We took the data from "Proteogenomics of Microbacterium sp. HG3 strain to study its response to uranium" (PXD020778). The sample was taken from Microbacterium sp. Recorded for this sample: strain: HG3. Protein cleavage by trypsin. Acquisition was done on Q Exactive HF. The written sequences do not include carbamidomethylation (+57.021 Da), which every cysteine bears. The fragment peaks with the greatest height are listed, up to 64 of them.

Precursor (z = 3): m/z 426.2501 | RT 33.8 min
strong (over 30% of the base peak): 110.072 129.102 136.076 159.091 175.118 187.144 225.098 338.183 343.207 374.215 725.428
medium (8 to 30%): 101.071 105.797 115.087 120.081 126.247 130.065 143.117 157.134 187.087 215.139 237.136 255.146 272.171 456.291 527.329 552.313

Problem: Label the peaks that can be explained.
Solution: 175.118 = y1; 272.171 = y2; 343.207 = y3; 456.291 = y4; 527.329 = y5; 725.428 = y7; 215.139 = b2; 552.313 = b5; 255.146 = y2-NH3; 187.144 = a2; 225.098 = SH internal; 338.183 = LSH internal; 110.072 = Imm-H

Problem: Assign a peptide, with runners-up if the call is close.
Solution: TLSHLPTAIAPR - 0.99

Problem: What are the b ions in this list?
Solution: b2 and b5.

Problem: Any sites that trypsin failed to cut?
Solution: None were missed.

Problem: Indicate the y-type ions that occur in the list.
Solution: y1, y2, y3, y4, y5 and y7.